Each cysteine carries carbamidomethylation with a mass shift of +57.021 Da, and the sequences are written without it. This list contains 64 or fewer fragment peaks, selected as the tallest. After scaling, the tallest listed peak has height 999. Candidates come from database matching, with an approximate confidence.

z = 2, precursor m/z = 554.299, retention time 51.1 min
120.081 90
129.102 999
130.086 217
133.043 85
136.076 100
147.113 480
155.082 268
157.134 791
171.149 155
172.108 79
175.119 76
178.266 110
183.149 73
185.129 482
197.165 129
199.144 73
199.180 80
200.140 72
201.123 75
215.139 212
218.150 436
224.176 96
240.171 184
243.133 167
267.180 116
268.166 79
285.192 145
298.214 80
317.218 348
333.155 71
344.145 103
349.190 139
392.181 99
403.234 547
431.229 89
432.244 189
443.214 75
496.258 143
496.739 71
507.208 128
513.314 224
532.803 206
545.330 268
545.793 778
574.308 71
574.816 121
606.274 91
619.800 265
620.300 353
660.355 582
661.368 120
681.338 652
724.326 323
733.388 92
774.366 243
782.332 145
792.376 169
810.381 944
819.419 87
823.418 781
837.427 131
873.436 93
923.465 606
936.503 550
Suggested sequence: ALIEGQFMAK (0.99)
Mods: none | Elemental formula: C50H82N12O14S | Theoretical neutral mass: 1106.5794 Da | Intensity explained: 41% | Bond coverage: 7 of 9 | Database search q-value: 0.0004 | Organism: Mus musculus | Order not fixed by the main ion series: A1-L2, G5-Q6
Marked peaks: [(147.113, "y1+"), (218.150, "y2+"), (349.190, "y3+"), (496.258, "y4+"), (681.338, "y6+"), (810.381, "y7+"), (923.465, "y8+"), (185.129, "b2+"), (298.214, "b3+"), (129.102, "y1-H2O+"), (130.086, "y1-NH3+"), (200.140, "y2-H2O+"), (201.123, "y2-NH3+"), (792.376, "y7-H2O+"), (157.134, "a2+"), (333.155, "int. GQF"), (120.081, "Imm-F")]

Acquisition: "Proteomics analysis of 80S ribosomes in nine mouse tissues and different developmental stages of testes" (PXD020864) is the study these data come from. Taxonomy: Mus musculus. Sample details: material: kidney; time: adult; extract: 80S ribosome (monosome) proteins. Proteins were subjected to digestion with trypsin. Instrument: Orbitrap Fusion Lumos (fragmentation by HCD).